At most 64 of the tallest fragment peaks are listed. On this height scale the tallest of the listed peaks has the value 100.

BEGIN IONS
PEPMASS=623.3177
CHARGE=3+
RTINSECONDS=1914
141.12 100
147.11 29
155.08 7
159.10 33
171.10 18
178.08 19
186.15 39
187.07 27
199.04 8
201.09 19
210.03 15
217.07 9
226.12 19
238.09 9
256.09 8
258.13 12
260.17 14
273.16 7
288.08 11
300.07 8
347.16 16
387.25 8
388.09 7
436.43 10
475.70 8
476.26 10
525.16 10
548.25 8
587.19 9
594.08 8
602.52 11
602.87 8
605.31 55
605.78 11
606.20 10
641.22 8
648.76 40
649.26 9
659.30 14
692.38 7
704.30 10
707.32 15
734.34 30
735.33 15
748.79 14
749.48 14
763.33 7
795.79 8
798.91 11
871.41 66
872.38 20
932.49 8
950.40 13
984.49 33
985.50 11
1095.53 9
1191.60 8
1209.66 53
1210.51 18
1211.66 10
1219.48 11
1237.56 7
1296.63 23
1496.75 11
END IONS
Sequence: [Carbamidomethyl]-KSVAESPQLHEEESLK (favoured, 75%) or K[Carbamidomethyl]SVAESPQLHEEESLK (outside chance, 10%)
These differ only in where the modification sits.
Measured neutral mass: 1866.931 Da
Assigned peaks for the first candidate: 147.11 [y1+]; 186.15 [b1+]; 256.09 [b2-NH3+]; 260.17 [y2+]; 273.16 [b2+]; 347.16 [y3+]; 436.43 [y7++]; 476.26 [y4+]; 605.31 [y5+]; 605.78 [y10++]; 641.22 [b6-H2O+]; 648.76 [y11++]; 659.30 [b6+]; 704.30 [y12-H2O++]; 734.34 [y6+]; 735.33 [y6+ iso1]; 748.79 [y13++]; 795.79 [b14-H2O++]; 871.41 [y7+]; 872.38 [y7+ iso1]; 984.49 [y8+]; 985.50 [y8+ iso1]; 1095.53 [y9-NH3+]; 1191.60 [y10-H2O+]; 1209.66 [y10+]; 1210.51 [y10+ iso1]; 1296.63 [y11+]; 1496.75 [y13+]

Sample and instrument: Digestion: trypsin. Ions fragmented via HCD. Expect fragment mass errors of up to 0.5 m/z.